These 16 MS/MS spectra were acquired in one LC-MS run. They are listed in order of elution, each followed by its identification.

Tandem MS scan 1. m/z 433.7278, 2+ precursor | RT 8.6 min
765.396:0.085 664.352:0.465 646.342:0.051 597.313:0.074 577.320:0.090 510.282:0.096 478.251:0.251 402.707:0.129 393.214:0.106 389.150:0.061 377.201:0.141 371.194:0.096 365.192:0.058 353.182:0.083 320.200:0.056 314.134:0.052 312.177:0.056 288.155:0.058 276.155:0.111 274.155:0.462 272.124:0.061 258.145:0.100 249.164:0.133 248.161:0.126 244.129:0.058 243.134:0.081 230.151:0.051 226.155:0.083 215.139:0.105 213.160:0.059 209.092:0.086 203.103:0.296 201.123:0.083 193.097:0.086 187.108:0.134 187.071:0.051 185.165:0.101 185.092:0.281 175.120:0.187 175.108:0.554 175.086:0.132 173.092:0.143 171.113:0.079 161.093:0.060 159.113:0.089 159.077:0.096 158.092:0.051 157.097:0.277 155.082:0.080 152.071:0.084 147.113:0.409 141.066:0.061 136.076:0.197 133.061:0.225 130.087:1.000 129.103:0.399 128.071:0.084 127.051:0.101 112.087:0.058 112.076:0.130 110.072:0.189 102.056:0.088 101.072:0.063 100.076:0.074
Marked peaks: y1 +K (147.113) | y2 +E (276.155) | y3 +T (377.201) | y4 +T (478.251) | y5 +V (577.320) | y6 +S (664.352) | y7 +T (765.396) | b2 +TT (203.103) | y1-H2O (129.103) | y1-NH3 (130.087) | y2-H2O (258.145) | y6-H2O (646.342) | b2-H2O (185.092) | b3-H2O (272.124) | b4-H2O (371.194) | a2 (175.108) | SV-CO internal (159.113) | SV internal (187.108) | VT internal (201.123) | TSV internal (288.155) | immonium E (102.056)
Peptide candidates:
1. TTSVTTEK | firm, 99%

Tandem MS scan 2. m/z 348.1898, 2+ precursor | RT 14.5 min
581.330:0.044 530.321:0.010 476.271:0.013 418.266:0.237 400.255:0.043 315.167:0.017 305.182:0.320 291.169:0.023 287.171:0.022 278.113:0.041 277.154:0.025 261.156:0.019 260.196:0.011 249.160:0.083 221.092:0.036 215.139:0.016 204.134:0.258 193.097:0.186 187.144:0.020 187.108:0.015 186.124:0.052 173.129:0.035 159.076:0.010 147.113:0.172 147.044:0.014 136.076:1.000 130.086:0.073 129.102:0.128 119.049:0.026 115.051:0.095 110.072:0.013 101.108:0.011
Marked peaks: y1 +K (147.113) | y2 +G (204.134) | y3 +T (305.182) | y4 +L (418.266) | y5 +Y (581.330) | y5 2+ (291.169) | b2 +GG (115.051) | b3 +Y (278.113) | y1-H2O (129.102) | y1-NH3 (130.086) | y2-H2O (186.124) | y2-NH3 (187.108) | y3-H2O (287.171) | y4-H2O (400.255) | TG internal (159.076) | LT-CO internal (187.144) | GY-CO internal (193.097) | LT internal (215.139) | GY internal (221.092) | YL-CO internal (249.160) | YL internal (277.154) | immonium K (101.108) | immonium Y (136.076)
Peptide candidates:
1. GGYLTGK | firm, 99%

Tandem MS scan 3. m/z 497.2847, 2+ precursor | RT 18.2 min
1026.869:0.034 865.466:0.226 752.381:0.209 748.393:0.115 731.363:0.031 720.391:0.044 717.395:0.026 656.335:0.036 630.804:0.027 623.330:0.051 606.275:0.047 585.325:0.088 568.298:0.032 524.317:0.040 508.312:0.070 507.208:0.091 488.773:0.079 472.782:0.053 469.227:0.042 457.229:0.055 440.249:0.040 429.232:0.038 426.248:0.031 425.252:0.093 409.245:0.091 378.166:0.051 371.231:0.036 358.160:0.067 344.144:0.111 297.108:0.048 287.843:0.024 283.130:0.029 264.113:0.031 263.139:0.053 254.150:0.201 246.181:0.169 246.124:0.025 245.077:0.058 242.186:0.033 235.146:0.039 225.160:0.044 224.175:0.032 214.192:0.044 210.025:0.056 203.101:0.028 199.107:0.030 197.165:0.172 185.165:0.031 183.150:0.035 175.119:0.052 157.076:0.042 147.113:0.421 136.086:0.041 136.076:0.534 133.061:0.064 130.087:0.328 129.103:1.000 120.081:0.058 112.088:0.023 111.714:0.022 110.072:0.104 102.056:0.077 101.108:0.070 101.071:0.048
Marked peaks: y1 +K (147.113) | y2 +V (246.181) | y3 +Y (409.245) | y4 +V (508.312) | y6 +ED (752.381) | y7 +I (865.466) | b2 +KI (242.186) | b3 +E (371.231) | b5 +DV (585.325) | b6 +Y (748.393) | y1-H2O (129.103) | y1-NH3 (130.087) | b2-H2O (224.175) | b2-NH3 (225.160) | b4-NH3 (469.227) | b5-NH3 (568.298) | b6-NH3 (731.363) | a1 (101.108) | a2 (214.192) | a6 (720.391) | parent-NH3 2+ (488.773) | VY-CO internal (235.146) | ED internal (245.077) | VY internal (263.139) | EDV internal (344.144) | IED internal (358.160) | DVY internal (378.166) | IEDV internal (457.229) | EDVY internal (507.208) | immonium E (102.056) | immonium Y (136.076)
Peptide candidates:
1. KIEDVYVK | firm, 99%

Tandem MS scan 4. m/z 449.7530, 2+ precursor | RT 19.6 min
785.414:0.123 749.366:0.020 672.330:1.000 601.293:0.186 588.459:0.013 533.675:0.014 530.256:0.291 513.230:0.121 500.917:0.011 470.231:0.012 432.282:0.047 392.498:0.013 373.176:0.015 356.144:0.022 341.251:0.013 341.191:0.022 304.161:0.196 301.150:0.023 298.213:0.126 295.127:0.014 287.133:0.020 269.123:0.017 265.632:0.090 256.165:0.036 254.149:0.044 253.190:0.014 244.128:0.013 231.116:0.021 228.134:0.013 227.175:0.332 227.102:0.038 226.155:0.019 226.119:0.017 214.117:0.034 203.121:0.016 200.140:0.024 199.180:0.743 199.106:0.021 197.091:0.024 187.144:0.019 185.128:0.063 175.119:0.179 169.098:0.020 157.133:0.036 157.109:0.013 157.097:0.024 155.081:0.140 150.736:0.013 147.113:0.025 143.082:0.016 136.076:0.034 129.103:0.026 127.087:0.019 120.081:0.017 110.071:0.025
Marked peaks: y1 +R (175.119) | y2 +E (304.161) | y4 +PE (530.256) | y4 2+ (265.632) | y5 +A (601.293) | y5 2+ (301.150) | y6 +A (672.330) | y7 +L (785.414) | b2 +LL (227.175) | b3 +A (298.213) | y1-H2O (157.109) | y2-NH3 (287.133) | y4-NH3 (513.230) | a2 (199.180) | AA internal (143.082) | LA-CO internal (157.133) | AP internal (169.098) | LA internal (185.128) | PE-CO internal (199.106) | PE internal (227.102) | LAA internal (256.165) | PEE internal (356.144)
Peptide candidates:
1. LLAAPEER | firm, 99%

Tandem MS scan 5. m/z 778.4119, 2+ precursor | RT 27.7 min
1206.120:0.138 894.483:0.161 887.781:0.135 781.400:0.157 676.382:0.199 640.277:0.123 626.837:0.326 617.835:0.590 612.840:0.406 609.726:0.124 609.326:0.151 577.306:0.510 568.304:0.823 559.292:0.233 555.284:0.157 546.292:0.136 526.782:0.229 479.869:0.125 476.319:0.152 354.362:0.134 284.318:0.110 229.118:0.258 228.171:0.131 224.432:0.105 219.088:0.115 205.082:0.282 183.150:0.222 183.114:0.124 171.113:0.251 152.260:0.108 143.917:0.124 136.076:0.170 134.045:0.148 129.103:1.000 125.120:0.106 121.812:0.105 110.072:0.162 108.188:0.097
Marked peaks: y1 +D (134.045) | y2 +A (205.082) | b2 +KV (228.171) | b7 (781.400) | b8 +I (894.483) | b10 2+ +GT (526.782) | b11 2+ +T (577.306) | b12 2+ +V (626.837) | b13 2+ +V (676.382) | b11-H2O 2+ (568.304) | b12-H2O 2+ (617.835) | IG internal (171.113) | immonium H (110.072)
Peptide candidates:
1. KVVMGEHIGTTVVAD | firm, 99%

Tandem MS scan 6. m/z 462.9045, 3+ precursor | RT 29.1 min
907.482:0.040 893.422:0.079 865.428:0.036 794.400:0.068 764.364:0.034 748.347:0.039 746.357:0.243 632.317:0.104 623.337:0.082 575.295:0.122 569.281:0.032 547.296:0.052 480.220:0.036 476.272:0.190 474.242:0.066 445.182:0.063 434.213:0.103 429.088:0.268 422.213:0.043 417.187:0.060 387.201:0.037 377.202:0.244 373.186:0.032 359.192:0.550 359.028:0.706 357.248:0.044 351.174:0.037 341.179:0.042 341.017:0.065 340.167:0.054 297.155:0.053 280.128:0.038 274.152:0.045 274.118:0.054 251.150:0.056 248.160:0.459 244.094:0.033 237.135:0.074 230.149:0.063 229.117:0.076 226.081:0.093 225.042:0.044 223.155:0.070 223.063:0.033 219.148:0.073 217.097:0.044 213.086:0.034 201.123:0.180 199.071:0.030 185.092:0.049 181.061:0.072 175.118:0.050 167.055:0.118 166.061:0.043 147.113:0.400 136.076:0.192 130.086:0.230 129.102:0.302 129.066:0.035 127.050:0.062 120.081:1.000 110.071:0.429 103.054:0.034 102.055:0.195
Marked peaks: y1 +K (147.113) | y2 +T (248.160) | y3 +E (377.202) | y4 +V (476.272) | y5 +F (623.337) | y7 +GN (794.400) | y8 +I (907.482) | b2 +EN (244.094) | b4 +VH (480.220) | b5 2+ +I (297.155) | b7 +GN (764.364) | y1-H2O (129.102) | y1-NH3 (130.086) | y2-H2O (230.149) | y3-H2O (359.192) | b2-H2O (226.081) | b5-H2O (575.295) | b6-H2O (632.317) | b7-H2O (746.357) | b8-H2O (893.422) | a1 (102.055) | VE-CO internal (201.123) | HI-CO internal (223.155) | VE internal (229.117) | VH internal (237.135) | HI internal (251.150) | NVH internal (351.174) | HIGN internal (422.213) | immonium H (110.071) | immonium F (120.081)
Peptide candidates:
1. ENVHIGNFVETK | firm, 99%

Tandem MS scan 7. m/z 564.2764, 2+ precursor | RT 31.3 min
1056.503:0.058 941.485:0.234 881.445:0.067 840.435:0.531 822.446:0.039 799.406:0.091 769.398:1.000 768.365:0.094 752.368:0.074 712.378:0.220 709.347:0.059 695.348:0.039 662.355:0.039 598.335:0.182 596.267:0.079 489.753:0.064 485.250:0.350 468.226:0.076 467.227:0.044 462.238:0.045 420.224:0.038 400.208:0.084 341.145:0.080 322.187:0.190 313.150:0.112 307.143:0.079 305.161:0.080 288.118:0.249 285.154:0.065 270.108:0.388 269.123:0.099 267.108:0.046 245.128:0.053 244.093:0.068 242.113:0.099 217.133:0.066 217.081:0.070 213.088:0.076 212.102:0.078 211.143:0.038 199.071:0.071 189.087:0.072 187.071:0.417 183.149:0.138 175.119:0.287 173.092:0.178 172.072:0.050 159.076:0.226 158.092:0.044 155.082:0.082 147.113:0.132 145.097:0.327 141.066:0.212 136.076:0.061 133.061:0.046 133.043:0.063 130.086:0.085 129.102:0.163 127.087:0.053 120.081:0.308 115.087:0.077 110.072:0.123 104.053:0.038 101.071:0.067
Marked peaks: y1 +R (175.119) | y2 +F (322.187) | y3 +Y (485.250) | y4 +L (598.335) | y5 +N (712.378) | y6 +G (769.398) | y7 +A (840.435) | y8 +T (941.485) | y9 +D (1056.503) | b2 +AD (187.071) | b3 +T (288.118) | y1-NH3 (158.092) | y2-NH3 (305.161) | y3-NH3 (468.226) | y5-NH3 (695.348) | y6-NH3 (752.368) | y8-H2O 2+ (462.238) | b3-H2O (270.108) | b4-H2O (341.145) | a2 (159.076) | TA-CO internal (145.097) | TA-H2O internal (155.082) | GN internal (172.072) | TA internal (173.092) | DT-CO internal (189.087) | DT-H2O internal (199.071) | DT internal (217.081) | GNL internal (285.154) | immonium F (120.081) | immonium Y (136.076)
Peptide candidates:
1. ADTAGNLYFR | firm, 99%

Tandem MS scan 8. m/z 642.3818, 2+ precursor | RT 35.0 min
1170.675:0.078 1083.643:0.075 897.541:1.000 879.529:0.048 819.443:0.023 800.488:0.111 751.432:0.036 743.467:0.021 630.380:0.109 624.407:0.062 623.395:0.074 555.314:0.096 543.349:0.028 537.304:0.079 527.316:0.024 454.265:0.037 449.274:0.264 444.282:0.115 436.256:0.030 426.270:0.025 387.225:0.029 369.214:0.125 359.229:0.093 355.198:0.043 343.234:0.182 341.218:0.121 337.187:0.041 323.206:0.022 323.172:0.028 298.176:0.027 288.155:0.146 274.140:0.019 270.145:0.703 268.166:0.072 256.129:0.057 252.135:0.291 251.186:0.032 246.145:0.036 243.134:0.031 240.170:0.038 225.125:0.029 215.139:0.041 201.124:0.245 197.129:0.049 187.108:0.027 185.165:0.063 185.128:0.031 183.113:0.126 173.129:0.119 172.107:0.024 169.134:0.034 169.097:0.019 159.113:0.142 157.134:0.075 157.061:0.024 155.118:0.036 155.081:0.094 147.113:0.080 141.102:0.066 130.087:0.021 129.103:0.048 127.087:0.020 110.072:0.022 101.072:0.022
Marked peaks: y1 +K (147.113) | y3 +PV (343.234) | y4 +T (444.282) | y5 +V (543.349) | y6 +S (630.380) | y7 +I (743.467) | y8 +G (800.488) | y9 +P (897.541) | y9 2+ (449.274) | y11 +SV (1083.643) | y12 +S (1170.675) | b2 +IS (201.124) | b3 +S (288.155) | b4 +V (387.225) | y1-H2O (129.103) | y1-NH3 (130.087) | y4-H2O (426.270) | y9-H2O (879.529) | b2-H2O (183.113) | b3-H2O (270.145) | b4-H2O (369.214) | a2 (173.129) | a4 (359.229) | PG-CO internal (127.087) | PG internal (155.081) | SV-CO internal (159.113) | SV-H2O internal (169.097) | VP-CO internal (169.134) | SV internal (187.108) | VP internal (197.129) | SSV-H2O internal (256.129) | PGI internal (268.166) | SSV internal (274.140) | VTP internal (298.176) | PGIS internal (355.198) | PGISV internal (454.265) | PGISVT internal (555.314)
Peptide candidates:
1. ISSVPGISVTPVK | firm, 99%

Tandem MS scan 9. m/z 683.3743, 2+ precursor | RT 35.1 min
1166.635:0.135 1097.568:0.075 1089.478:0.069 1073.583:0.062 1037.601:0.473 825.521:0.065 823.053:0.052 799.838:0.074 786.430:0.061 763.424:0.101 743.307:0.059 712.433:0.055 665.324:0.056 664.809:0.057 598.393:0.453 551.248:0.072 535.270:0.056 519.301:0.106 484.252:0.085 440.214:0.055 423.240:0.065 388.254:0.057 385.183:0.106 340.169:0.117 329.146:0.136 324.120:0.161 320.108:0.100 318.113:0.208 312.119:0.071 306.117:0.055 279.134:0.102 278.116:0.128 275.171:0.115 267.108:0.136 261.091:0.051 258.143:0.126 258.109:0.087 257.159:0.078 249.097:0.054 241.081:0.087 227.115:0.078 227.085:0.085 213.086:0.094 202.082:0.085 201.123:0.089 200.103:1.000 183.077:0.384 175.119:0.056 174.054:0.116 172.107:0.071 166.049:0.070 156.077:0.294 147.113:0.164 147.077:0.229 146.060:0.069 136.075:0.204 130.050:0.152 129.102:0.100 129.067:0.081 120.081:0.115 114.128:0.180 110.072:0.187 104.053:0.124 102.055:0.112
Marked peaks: y1 +K (147.113) | y2 +Q (275.171) | y3 +I (388.254) | y5 +PL (598.393) | y6 +N (712.433) | y7 +L (825.521) | y9 +PD (1037.601) | y9 2+ (519.301) | y10 +E (1166.635) | b2 +AQ (200.103) | b3 +E (329.146) | y1-H2O (129.102) | y2-H2O (257.159) | y2-NH3 (258.143) | b2-NH3 (183.077) | b3-NH3 (312.119) | b10-H2O (1073.583) | a2 (172.107) | PD internal (213.086) | QE internal (258.109) | PDLN internal (440.214) | immonium E (102.055)
Peptide candidates:
1. AQEPDLNPLIQK | firm, 99%

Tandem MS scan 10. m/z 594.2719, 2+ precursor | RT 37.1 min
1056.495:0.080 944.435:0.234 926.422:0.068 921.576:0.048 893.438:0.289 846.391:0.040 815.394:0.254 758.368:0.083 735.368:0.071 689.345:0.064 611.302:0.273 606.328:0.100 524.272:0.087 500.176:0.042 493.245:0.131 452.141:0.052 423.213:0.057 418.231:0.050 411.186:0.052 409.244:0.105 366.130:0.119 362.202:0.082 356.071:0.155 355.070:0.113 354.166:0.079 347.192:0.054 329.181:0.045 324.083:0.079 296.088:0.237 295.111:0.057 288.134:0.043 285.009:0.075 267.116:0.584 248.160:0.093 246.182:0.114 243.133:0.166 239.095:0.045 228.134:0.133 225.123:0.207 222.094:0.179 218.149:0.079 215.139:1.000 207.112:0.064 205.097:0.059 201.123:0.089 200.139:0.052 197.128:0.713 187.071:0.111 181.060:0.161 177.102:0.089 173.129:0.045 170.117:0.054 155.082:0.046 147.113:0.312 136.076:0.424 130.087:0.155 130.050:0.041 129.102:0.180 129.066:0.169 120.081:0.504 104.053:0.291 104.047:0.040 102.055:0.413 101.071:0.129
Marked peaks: y1 +K (147.113) | y2 +A (218.149) | y3 +E (347.192) | y6 +DNI (689.345) | y8 +GF (893.438) | y9 +Y (1056.495) | b2 +MY (295.111) | y1-H2O (129.102) | y1-NH3 (130.087) | y2-H2O (200.139) | y2-NH3 (201.123) | y3-H2O (329.181) | a2 (267.116) | immonium E (102.055) | immonium M (104.053) | immonium F (120.081) | immonium Y (136.076)
Peptide candidates:
1. MYGFDNIEAK | firm, 99%
Probably mixed in: EIEGFSDYVK, charge 2, m/z 593.78; its peaks: b2 (243.133) | y2 (246.182) | y3 (409.244) | y4 (524.272) | y5 (611.302) | y6 (758.368) | y7 (815.394) | y8 (944.435)

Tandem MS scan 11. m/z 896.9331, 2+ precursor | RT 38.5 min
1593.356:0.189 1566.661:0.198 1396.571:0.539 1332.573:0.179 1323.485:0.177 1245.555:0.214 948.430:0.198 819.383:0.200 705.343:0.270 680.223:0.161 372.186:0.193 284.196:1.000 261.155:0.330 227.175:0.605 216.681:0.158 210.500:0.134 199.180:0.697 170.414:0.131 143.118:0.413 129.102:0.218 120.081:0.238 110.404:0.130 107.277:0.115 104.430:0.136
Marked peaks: y2 +NK (261.155) | y6 (705.343) | y7 +N (819.383) | y8 +E (948.430) | y12 (1396.571) | b2 +IL (227.175) | b3 +G (284.196) | y1-H2O (129.102) | y3-H2O (372.186) | y11-CH4SO (1245.555) | a2 (199.180)
Peptide candidates:
1. ILGISDM[+15.9949]VENSDLENK | good, 90%

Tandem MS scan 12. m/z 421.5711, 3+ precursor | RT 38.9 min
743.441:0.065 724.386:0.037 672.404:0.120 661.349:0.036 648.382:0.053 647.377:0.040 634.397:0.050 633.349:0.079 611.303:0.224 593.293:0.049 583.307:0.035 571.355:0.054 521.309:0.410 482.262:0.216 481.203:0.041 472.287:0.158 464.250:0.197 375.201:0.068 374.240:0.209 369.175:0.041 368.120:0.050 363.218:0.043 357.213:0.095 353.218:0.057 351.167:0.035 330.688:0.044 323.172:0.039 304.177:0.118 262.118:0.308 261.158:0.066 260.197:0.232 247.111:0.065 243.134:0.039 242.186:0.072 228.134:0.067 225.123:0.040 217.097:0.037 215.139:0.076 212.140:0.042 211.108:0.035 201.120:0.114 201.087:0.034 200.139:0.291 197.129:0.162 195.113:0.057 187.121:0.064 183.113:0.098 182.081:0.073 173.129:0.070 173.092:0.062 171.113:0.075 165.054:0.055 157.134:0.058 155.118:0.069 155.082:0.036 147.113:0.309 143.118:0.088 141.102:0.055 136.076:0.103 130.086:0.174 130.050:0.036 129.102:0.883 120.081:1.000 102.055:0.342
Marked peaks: y1 +K (147.113) | y2 +L (260.197) | y3 +N (374.240) | y4 +F (521.309) | y4 2+ (261.158) | y5 +L (634.397) | b2 +EL (243.134) | y1-H2O (129.102) | y1-NH3 (130.086) | y2-H2O (242.186) | y3-NH3 (357.213) | b2-H2O (225.123) | b3-H2O (353.218) | b4-H2O (482.262) | b5-H2O (611.303) | b6-H2O (724.386) | a1 (102.055) | a2 (215.139) | NL-CO internal (200.139) | NL internal (228.134) | FN internal (262.118) | LFN internal (375.201) | immonium F (120.081)
Peptide candidates:
1. ELKEELFNLK | firm, 99%

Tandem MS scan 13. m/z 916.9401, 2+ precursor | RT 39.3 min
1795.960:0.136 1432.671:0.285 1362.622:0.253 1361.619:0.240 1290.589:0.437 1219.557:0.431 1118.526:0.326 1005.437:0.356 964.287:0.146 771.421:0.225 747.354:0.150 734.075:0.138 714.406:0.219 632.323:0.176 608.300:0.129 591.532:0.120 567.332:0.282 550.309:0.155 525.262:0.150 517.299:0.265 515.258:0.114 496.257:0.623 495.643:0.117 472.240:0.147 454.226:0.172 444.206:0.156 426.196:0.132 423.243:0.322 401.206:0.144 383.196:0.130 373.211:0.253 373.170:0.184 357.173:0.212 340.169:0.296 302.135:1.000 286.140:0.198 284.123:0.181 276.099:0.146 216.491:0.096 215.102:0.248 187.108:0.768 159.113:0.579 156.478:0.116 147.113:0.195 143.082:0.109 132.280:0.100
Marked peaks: y1 +K (147.113) | y4 +QEL (517.299) | y5 +D (632.323) | y6 +D (747.354) | y8 +EE (1005.437) | y9 +L (1118.526) | y10 +T (1219.557) | y11 +A (1290.589) | y12 +A (1361.619) | y13 +A (1432.671) | b2 +SV (187.108) | b3 +D (302.135) | b4 +V (401.206) | b5 +A (472.240) | b3-H2O (284.123) | b4-H2O (383.196) | b5-H2O (454.226) | b6-H2O (525.262) | a2 (159.113) | a4 (373.211) | AA internal (143.082) | VD internal (215.102) | DVA internal (286.140) | y12 isotope (1362.622)
Peptide candidates:
1. SVDVAAATLEEDDQELK | firm, 99%

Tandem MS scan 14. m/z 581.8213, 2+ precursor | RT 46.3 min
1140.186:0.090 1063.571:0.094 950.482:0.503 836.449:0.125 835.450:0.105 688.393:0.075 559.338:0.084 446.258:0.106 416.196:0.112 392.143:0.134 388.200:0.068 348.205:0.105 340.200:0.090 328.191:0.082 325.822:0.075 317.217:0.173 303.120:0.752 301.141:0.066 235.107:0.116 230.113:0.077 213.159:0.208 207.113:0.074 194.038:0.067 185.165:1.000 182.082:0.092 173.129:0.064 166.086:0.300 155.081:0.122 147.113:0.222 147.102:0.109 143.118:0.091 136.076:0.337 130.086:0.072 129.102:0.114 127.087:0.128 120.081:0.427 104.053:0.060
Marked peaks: y1 +K (147.113) | y3 +GI (317.217) | y4 +E (446.258) | y5 +I (559.338) | y6 +E (688.393) | y7 +F (835.450) | y8 +D (950.482) | y9 +I (1063.571) | b2 +VI (213.159) | b3 +D (328.191) | y1-H2O (129.102) | y1-NH3 (130.086) | a2 (185.165) | DFE internal (392.143) | immonium F (120.081)
Peptide candidates:
1. VIDFEIEGIK | firm, 99%

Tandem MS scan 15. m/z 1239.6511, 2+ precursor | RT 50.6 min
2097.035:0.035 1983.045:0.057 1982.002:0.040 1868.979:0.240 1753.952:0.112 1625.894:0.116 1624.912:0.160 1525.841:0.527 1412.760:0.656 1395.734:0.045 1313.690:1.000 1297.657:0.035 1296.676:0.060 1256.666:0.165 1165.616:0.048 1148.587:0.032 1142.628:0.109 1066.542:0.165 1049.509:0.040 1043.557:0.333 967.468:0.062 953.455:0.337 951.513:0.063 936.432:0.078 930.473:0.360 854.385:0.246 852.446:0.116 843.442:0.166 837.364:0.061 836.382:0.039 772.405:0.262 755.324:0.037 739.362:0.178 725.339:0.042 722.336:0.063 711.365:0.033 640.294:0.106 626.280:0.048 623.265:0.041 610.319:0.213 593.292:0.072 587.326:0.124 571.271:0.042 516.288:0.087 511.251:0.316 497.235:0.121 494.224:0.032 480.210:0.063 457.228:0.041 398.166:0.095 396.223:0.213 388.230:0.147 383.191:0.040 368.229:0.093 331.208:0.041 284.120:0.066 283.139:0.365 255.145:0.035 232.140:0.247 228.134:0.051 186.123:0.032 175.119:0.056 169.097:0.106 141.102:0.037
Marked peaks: y1 +R (175.119) | y2 +G (232.140) | y3 +V (331.208) | y4 +G (388.230) | y5 +Q (516.288) | y6 +A (587.326) | y8 +GQ (772.405) | y9 +A (843.442) | y10 +S (930.473) | y11 +L (1043.557) | y12 +V (1142.628) | y13 +N (1256.666) | y14 +G (1313.690) | y15 +V (1412.760) | y16 +I (1525.841) | y17 +V (1624.912) | y18 +E (1753.952) | y19 +D (1868.979) | b4 (383.191) | b5 +N (497.235) | b6 +I (610.319) | b7 +D (725.339) | b8 +E (854.385) | b9 +V (953.455) | b10 +I (1066.542) | b11 +V (1165.616) | y15-NH3 (1395.734) | b5-NH3 (480.210) | b6-NH3 (593.292) | b8-H2O (836.382) | b8-NH3 (837.364) | b9-NH3 (936.432) | b10-NH3 (1049.509) | b11-NH3 (1148.587) | PA-CO internal (141.102) | PA internal (169.097) | NI internal (228.134) | PAN internal (283.139) | PANI internal (396.223) | DPAN internal (398.166) | IDEV internal (457.228) | PANID internal (511.251) | PANIDE internal (640.294)
Peptide candidates:
1. VDPANIDEVIVGNVLSAGQAQGVGR | firm, 99%

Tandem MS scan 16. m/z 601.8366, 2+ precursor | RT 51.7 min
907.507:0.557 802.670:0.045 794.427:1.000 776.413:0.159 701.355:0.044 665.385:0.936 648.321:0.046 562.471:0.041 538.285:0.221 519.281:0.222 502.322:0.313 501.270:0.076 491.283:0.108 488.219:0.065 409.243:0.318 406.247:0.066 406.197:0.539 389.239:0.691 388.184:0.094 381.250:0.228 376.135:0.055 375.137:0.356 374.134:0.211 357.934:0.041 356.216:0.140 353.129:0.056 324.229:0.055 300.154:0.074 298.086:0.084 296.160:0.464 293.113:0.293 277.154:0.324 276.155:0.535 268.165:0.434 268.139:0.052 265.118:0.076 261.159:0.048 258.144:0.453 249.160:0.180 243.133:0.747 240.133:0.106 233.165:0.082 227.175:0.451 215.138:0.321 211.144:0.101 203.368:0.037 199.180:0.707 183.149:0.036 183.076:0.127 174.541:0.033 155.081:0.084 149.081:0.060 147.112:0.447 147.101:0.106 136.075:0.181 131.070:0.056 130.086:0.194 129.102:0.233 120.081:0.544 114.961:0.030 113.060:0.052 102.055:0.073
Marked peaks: y1 +K (147.112) | y2 +E (276.155) | y3 +I (389.239) | y4 +I (502.322) | y5 +Y (665.385) | y6 +E (794.427) | y7 +L (907.507) | b2 +[-17.0265]-QA (183.076) | b3 +I (296.160) | b4 +L (409.243) | b5 +E (538.285) | b6 +Y (701.355) | y1-H2O (129.102) | y1-NH3 (130.086) | y2-H2O (258.144) | y6-H2O (776.413) | a2 (155.081) | a3 (268.165) | a4 (381.250) | IL-CO internal (199.180) | LE-CO internal (215.138) | IL internal (227.175) | LE internal (243.133) | YI-CO internal (249.160) | EY-CO internal (265.118) | YI internal (277.154) | EY internal (293.113) | ILE internal (356.216) | LEY-H2O internal (388.184) | LEY internal (406.197) | ILEY internal (519.281) | immonium E (102.055) | immonium Y (136.075)
Peptide candidates:
1. [-17.0265]-QAILEYIIEK | firm, 99%

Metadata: The proteins underwent trypsin digestion. Instrument used: Q Exactive HF. Fragmentation used: HCD.